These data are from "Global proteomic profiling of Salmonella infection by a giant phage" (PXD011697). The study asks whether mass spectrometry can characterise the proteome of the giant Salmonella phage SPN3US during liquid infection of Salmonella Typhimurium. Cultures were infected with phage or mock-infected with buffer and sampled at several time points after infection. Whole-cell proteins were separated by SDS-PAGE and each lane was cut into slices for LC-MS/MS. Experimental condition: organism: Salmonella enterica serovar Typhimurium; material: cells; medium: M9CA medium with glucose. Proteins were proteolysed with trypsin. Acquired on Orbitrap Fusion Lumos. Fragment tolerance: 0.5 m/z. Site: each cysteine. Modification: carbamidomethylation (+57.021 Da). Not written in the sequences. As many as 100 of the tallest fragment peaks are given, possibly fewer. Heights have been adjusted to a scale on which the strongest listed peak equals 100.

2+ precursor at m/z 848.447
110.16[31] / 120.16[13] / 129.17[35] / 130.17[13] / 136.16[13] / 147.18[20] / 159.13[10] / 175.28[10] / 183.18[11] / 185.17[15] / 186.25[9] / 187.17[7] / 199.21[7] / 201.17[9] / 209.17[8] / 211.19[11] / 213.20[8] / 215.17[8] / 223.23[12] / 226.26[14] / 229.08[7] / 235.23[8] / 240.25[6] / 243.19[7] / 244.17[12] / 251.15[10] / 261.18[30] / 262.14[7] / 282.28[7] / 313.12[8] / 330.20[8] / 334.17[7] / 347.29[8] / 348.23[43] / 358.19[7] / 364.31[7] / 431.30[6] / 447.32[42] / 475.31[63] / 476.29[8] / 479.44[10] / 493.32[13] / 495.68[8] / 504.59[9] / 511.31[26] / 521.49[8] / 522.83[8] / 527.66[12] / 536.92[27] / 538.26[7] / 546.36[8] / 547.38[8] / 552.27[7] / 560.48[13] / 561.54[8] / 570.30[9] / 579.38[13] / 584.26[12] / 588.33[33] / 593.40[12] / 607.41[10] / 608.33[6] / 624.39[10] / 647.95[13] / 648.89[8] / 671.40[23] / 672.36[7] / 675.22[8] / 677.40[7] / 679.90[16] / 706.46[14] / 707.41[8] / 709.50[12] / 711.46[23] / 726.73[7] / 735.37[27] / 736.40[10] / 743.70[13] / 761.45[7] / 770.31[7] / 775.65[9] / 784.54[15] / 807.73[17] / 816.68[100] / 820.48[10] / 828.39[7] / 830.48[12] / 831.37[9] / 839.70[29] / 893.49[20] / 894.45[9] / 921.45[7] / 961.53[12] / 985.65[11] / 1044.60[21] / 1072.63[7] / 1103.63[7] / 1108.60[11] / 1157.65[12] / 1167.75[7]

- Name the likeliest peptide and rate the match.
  {"[Gln->pyro-Glu]-QLLHLM[Oxidation]IHSLYSNK": 0.99}

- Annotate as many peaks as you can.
  y1 (147.18) | y2 (261.18) | y3 (348.23) | y4 (511.31) | y5 (624.39) | y6 (711.46) | y8 (961.53) | y9 (1108.60) | y11(2+) (679.90) | b4 (475.31) | b5 (588.33) | b6 (735.37) | b8 (985.65) | b9 (1072.63) | y1-H2O (129.17) | y2-H2O (243.19) | y2-NH3 (244.17) | y3-H2O (330.20) | b5-H2O (570.30) | b10-H2O (1167.75) | a4 (447.32) | a5 (560.48) | a7 (820.48) | a9 (1044.60) | a10 (1157.65) | y4-H2O or b8(2+) (493.32) | b7-H2O or y7-H2O (830.48) | precursor-H2O(2+) (839.70) | Imm-H (110.16) | Imm-Y (136.16) | b4 iso1 (476.29) | b6 iso1 (736.40)

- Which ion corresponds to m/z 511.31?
  m/z 511.31 is identified as y4, representing the last 4 residues (YSNK), charge 1+.

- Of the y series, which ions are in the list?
  y1, y2, y3, y4, y5, y6, y8, y9 and y11.

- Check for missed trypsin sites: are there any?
  None present.